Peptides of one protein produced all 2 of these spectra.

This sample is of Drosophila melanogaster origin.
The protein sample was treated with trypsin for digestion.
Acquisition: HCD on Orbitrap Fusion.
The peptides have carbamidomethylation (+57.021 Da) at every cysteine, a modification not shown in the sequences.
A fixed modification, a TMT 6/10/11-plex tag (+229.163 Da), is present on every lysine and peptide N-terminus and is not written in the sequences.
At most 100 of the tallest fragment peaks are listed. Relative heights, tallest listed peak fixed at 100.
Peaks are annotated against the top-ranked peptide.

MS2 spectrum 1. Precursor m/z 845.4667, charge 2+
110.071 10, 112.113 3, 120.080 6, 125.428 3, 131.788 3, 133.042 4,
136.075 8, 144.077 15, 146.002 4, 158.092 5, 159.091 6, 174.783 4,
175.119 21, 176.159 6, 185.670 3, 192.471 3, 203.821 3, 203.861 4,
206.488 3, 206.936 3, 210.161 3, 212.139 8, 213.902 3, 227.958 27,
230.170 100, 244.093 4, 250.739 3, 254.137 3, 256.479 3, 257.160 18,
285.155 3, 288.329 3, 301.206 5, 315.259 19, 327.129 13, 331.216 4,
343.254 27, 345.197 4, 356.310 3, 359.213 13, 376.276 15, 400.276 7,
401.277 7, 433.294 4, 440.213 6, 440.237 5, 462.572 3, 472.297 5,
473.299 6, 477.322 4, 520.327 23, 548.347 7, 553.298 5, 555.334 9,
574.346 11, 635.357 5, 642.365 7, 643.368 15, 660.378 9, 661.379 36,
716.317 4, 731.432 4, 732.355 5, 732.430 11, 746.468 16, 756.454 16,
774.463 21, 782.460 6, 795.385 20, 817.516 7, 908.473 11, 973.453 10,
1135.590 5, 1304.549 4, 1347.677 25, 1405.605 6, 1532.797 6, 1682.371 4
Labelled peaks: y_1 +K at 376.276, y_2 +G at 433.294, y_3 +S at 520.327, y_4 +D at 635.357, y_5 +C at 795.385, y_6 +I at 908.473, y_8 +NL at 1135.590, y_10 +PD at 1347.677, b_1 +I at 343.254, b_3 +PD at 555.334, b_5 +NL at 782.460, a_1 at 315.259, internal-PDN at 327.129, internal-PDNL at 440.213, internal-PDNLI at 553.298, imm C(cam) at 133.042, whole tag at 230.170
Match: IPDNLICDSGK (99%)

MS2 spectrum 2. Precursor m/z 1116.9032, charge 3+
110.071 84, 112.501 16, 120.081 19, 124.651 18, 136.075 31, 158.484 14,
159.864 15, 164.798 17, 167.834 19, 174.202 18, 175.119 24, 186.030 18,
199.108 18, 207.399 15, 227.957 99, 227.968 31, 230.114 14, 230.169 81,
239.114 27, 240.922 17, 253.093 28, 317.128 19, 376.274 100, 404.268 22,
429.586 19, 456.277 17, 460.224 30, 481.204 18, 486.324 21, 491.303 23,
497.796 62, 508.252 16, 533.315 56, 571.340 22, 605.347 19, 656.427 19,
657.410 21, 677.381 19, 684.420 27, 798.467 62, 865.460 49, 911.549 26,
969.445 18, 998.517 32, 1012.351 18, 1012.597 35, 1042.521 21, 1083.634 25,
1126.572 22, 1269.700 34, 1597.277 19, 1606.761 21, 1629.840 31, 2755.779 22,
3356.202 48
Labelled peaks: y_1 +K at 376.274, y_2 +D at 491.303, y_3 +N at 605.347, y_5 +PY at 865.460, y_7 +FN at 1126.572, y_11 at 1606.761, b_5 at 571.340, b_6 +I at 684.420, b_7 +N at 798.467, b_8 +L at 911.549, b_9 +T at 1012.597, b_10 +A at 1083.634, b_12 +AD at 1269.700, b_15 +TCV at 1629.840, a_6 at 656.427, internal-HDID at 481.204, imm H at 110.071, imm F at 120.081, imm Y at 136.075, whole tag at 230.169
Match: AGGVGINLTAADTCVIHDIDFNPYNDK (99%)

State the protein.
SWI/SNF-related matrix-associated actin-dependent regulator of chromatin subfamily A containing DEAD/H box 1 homolog (Etl1, Q9VL72).

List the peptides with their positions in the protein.
IPDNLICDSGK (643-653), AGGVGINLTAADTCVIHDIDFNPYNDK (729-755).

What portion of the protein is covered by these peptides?
covered=38; length=844 residues; coverage=5%